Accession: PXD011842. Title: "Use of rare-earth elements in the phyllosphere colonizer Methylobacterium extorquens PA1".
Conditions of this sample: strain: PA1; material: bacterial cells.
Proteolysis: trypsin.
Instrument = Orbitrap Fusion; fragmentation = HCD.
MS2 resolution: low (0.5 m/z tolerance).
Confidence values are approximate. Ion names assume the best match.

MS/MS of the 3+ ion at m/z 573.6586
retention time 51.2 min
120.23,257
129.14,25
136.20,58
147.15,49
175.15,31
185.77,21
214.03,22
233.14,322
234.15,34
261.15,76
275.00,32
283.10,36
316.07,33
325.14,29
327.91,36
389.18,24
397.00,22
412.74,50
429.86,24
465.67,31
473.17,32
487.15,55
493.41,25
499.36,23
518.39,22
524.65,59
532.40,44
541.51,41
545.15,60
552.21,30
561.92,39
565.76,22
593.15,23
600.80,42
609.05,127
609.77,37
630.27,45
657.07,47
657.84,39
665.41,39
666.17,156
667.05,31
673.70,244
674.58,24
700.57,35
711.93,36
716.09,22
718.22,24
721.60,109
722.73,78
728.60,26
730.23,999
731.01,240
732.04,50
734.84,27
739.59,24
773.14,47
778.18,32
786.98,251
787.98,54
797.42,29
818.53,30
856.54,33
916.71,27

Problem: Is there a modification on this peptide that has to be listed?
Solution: No modification to report.

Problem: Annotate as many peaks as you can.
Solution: y1 = 147.15 | y5 = 630.27 | y7 = 856.54 | y10^2+ = 609.05 | y11^2+ = 673.70 | y12^2+ = 730.23 | b2 = 261.15 | a2 = 233.14

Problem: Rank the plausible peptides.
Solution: FILEGRFPERVVEK
Confidence: 0.99

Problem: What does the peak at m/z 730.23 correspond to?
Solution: m/z 730.23 is labelled y12^2+, which refers to the last 12 residues (LEGRFPERVVEK), charge 2+.

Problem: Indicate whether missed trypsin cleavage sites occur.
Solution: Total missed: 2 (after R6 and R10).

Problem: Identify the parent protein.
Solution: Large ribosomal subunit protein uL13 (rplM, A9W605), residues 91 to 104.

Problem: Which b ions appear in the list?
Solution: b2.